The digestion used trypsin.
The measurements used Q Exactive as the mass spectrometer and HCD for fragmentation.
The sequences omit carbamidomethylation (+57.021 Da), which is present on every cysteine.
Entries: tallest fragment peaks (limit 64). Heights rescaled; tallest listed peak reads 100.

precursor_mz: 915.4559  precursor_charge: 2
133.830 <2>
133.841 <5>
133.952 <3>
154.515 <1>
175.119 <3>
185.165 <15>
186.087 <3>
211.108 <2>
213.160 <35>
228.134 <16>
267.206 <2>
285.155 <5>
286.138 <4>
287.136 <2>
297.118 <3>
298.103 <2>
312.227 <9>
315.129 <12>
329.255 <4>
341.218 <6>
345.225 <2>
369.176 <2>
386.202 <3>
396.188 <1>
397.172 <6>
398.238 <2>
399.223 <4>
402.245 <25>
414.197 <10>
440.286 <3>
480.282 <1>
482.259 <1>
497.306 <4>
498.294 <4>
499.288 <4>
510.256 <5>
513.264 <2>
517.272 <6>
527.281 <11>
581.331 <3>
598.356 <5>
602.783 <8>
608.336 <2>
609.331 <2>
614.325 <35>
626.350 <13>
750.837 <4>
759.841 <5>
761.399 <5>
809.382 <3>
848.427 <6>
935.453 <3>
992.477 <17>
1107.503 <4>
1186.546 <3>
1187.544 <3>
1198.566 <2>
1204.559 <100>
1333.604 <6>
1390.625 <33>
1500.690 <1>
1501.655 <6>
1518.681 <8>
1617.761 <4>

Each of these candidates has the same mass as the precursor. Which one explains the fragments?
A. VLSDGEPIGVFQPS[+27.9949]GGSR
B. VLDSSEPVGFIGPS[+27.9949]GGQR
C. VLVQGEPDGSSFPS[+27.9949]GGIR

C (VLVQGEPDGSSFPS[+27.9949]GGIR).

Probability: 90%
Marked peaks: y1 at 175.119, a2 at 185.165, QG internal at 186.087, b2 at 213.160, VQ internal at 228.134, VQG internal at 285.155, QGE-H2O internal at 297.118, b3 at 312.227, QGE internal at 315.129, LVQ internal at 341.218, y3 at 345.225, LVQG internal at 398.238, y4 at 402.245, VQGE internal at 414.197, b4 at 440.286, b5-NH3 at 480.282, b5 at 497.306, y5 at 517.272, a6 at 598.356, y12++ at 602.783, b6-H2O at 608.336, y6 at 614.325, b6 at 626.350, y15-H2O++ at 750.837, y15++ at 759.841, y7 at 761.399, y16++ at 809.382, y8 at 848.427, y9 at 935.453, y10 at 992.477, y11 at 1107.503, y12-H2O at 1186.546, y12-H2O 13C at 1187.544, b12-H2O at 1198.566, y12 at 1204.559, y13 at 1333.604, y14 at 1390.625, y15-NH3 at 1501.655, y15 at 1518.681, y16 at 1617.761